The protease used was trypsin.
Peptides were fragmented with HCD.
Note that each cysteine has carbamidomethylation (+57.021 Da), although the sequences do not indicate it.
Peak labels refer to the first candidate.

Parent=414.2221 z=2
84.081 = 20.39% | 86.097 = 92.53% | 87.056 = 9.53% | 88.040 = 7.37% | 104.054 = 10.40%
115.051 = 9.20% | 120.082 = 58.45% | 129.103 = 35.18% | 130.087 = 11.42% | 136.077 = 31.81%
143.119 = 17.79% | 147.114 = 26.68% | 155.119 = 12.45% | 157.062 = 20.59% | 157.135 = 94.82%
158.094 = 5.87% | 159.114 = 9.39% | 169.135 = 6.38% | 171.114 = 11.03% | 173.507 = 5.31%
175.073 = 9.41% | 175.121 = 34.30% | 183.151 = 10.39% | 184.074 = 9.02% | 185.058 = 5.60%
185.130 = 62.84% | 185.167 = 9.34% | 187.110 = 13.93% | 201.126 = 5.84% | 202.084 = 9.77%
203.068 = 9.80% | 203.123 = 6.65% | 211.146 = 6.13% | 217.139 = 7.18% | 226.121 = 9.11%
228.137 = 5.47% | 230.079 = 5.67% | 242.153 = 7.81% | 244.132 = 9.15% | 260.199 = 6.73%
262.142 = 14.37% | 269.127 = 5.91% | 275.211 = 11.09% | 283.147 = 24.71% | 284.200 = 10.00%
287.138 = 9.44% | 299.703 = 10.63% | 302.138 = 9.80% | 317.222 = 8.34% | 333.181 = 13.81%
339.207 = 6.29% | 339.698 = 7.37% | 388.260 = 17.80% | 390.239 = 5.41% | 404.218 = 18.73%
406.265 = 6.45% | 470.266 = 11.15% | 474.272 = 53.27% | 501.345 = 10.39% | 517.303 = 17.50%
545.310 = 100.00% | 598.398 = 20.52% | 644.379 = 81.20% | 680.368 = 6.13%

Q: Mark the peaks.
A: 147.114 (y_1), 262.142 (y_2), 333.181 (y_3), 404.218 (y_4), 517.303 (y_5), 680.368 (y_6), 129.103 (y_1-H2O), 130.087 (y_1-NH3), 244.132 (y_2-H2O), 283.147 (a_2), 84.081 (imm K-NH3), 86.097 (imm L/I), 88.040 (imm D), 120.082 (imm F), 136.077 (imm Y)

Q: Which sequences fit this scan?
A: FYIAADK [very strong, 99%]

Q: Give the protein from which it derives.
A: H/ACA ribonucleoprotein complex subunit GAR1 (GAR1, P28007), residues 109 to 115.